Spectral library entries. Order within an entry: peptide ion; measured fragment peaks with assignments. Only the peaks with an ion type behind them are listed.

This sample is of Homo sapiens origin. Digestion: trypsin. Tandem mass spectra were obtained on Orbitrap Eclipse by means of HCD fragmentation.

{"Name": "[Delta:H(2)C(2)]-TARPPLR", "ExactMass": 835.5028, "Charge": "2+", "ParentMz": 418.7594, "moz": [112.0874,157.1085,158.0924,171.1129,175.1191,199.1079,241.6579,319.7088,355.2275,385.2559,464.2975,465.2820,482.3088,621.3835,692.4220], "abundance": [0.14,0.05,0.12,0.06,0.75,0.03,0.17,0.03,0.45,0.10,0.05,0.09,1.00,0.20,0.04], "assignment": ["imm. R-17","y1-18","y1-17","a2","y1","b2","y4(2+)","y5(2+)","y6(2+)","y3","y4-18","y4-17","y4","y5-17","y6-17"]}
Assignment confidence: probable

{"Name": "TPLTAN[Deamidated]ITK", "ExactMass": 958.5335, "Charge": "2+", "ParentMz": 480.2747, "moz": [129.1024,130.0864,147.1128,171.1128,181.0971,199.1078,230.1501,248.1606,294.1812,312.1917,361.2444,401.2001,413.2372,420.7451,429.7504,476.2718,498.2561,547.3093,630.3424,648.3567,743.4317,761.4410,858.4932], "abundance": [0.59,0.31,0.53,0.66,0.09,0.42,0.14,0.65,0.41,0.25,0.45,0.08,0.07,0.26,0.55,0.42,0.11,0.32,0.06,1.00,0.09,0.66,0.10], "assignment": ["y1-18","y1-17","y1","a2","b2-18","b2","y2-18","y2","b3-18","b3","y3","int LTAN[Deamidated]","b4","y8-18(2+)","y8(2+)","y4","int PLTAN[Deamidated]","y5","y6-18","y6","y7-18","y7","y8"]}
Assignment confidence: confident

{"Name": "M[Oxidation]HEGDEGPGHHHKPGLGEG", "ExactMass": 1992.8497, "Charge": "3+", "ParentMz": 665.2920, "moz": [110.0716,127.0867,155.0814,187.0712,221.1033,244.0932,257.1069,262.1039,266.1613,267.0912,267.1084,268.1660,275.1250,285.1017,300.1562,325.1864,350.1458,396.1357,397.7127,403.2198,414.1438,432.2064,454.2286,466.2413,511.2503,529.2615,534.7714,540.2783,586.1918,611.8055,612.3060,616.2787,640.3202,643.9564,657.3560,659.2849,695.8347,704.8414,733.2973,753.8433,790.8652,794.4158,846.3766,855.3857,923.9077,926.3312,931.4711,1063.3822], "abundance": [1.00,0.06,0.16,0.28,0.81,0.05,0.10,0.04,0.14,0.05,0.07,0.14,0.11,0.50,0.04,0.06,0.16,0.05,0.04,0.04,0.16,0.05,0.18,0.12,0.07,0.83,0.04,0.04,0.10,0.06,0.06,0.14,0.20,0.20,0.20,0.06,0.05,0.06,0.06,0.08,0.30,0.19,0.16,0.28,0.07,0.05,0.07,0.06], "assignment": ["imm. H","int GP-28","int GP","y2-18","b2-64","y3-18","a2","y3","int HK","b2-18","int HE","int PGL","int HH","b2","int LGE","int PGLG","b3-64","b3-18","y8(2+)","int HHK","b3","y5","int PGLGE","y9(2+)","y6-18","y6","y10(2+)","int HHHK","b5","y12(2+)","y12(2+) 13C","y18(3+)","y13(2+)","parent-64(3+)","y7","parent-18(3+)","y14-18(2+)","y14(2+)","b13(2+)","y15-17(2+)","y16(2+)","y8","y17-18(2+)","y17(2+)","y18(2+)","b9","y9","b10"]}
Assignment confidence: probable
Lower-ranked matches: MH[Oxidation]EGDEGPGHHHKPGLGEG (unlikely)

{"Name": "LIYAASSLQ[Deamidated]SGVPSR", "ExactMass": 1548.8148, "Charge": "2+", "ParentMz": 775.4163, "moz": [129.1025,136.0758,157.0972,158.0917,159.0764,173.1284,175.1192,183.1129,185.0923,199.1806,201.1236,207.1129,227.1756,235.1076,249.1594,277.1550,306.1451,342.1766,348.1917,359.2037,390.2381,393.1765,419.2289,461.2744,515.2927,602.3260,713.3614,731.3676,844.4529,931.4852,1000.5059,1018.5157,1071.5356,1089.5531,1160.5908,1323.6559], "abundance": [0.15,0.67,0.03,0.03,0.04,0.07,0.25,0.04,0.05,1.00,0.09,0.20,0.66,0.31,0.04,0.08,0.22,0.19,0.10,0.88,0.21,0.05,0.14,0.13,0.19,0.44,0.03,0.36,0.26,0.37,0.05,0.67,0.04,0.65,0.42,0.44], "assignment": ["int GV-28","imm. Y","int GV","y1-17","int AS","int SL-28","y1","int SL-18","int PS","a2","int SL","int YA-28","b2","int YA","int IY-28","int IY","int YAA","y3-17","int IYA","y3","b3","int YAAS","int IYAA","b4","y5","y6","y7-18","y7","y8","y9","y10-18","y10","y11-18","y11","y12","y13"]}
Assignment confidence: confident